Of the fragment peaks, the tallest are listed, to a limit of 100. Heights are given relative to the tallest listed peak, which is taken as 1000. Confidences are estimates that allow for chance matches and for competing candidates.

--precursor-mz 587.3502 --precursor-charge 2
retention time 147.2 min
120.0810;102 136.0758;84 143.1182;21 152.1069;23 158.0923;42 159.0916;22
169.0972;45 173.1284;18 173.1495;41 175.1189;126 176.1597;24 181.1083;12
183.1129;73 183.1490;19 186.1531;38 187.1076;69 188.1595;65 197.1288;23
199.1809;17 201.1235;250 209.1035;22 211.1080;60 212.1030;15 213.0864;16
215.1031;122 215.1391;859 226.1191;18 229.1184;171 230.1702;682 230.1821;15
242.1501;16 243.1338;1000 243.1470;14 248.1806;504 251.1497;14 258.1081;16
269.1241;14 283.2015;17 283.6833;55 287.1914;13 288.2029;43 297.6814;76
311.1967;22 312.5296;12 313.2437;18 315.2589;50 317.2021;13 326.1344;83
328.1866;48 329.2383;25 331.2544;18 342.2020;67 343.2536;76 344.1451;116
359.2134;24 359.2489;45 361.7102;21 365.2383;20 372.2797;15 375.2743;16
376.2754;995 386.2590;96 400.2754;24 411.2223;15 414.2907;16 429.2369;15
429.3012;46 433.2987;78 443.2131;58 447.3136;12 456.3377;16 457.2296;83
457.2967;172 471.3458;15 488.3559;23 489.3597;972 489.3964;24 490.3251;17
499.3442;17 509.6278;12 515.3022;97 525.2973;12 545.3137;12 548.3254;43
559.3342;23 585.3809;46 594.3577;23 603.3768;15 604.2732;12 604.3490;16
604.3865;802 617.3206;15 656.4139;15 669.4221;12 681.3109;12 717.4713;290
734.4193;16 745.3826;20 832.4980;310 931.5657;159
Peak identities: 243.1338 [b2], 376.2754 [y1], 489.3597 [y2], 215.1391 [a2], 604.3865 [y3], 230.1702 [intact tag], 832.4980 [y5], 717.4713 [y4], 201.1235 [internal EV-CO], 229.1184 [internal EV], 931.5657 [y6], 215.1031 [internal VD], 344.1451 [internal EVD], 457.2296 [b4], 326.1344 [internal EVD-H2O], 187.1076 [internal VD-CO], 342.2020 [b3], 211.1080 [internal EV-H2O], 443.2131 [internal VDID], 328.1866 [internal VDI], 359.2489 [y1-NH3], 471.3458 [y2-H2O], 429.2369 [a4]
Assignment: LEVDIDIK(tmt), probability 99%
Formula: C50[13C]4H93N10[15N]O17 | Monoisotopic mass: 1172.6855 Da | Precursor error: +0.3 ppm | Intensity explained: 71% | Cleavages seen: 6 of 7 | Species: Homo sapiens | Neutral mass: 1172.686 Da | Order not fixed by the main ion series: L1-E2

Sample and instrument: The sample comes from Homo sapiens. Sample details: material: lung tissue; clinical group: never-smoker lung adenocarcinoma without EGFR or ALK alteration; extract: tryptic peptides, high-pH reversed-phase fraction, global proteome; fraction: 18. The proteins were cleaved with trypsin. Acquired on Q Exactive with HCD.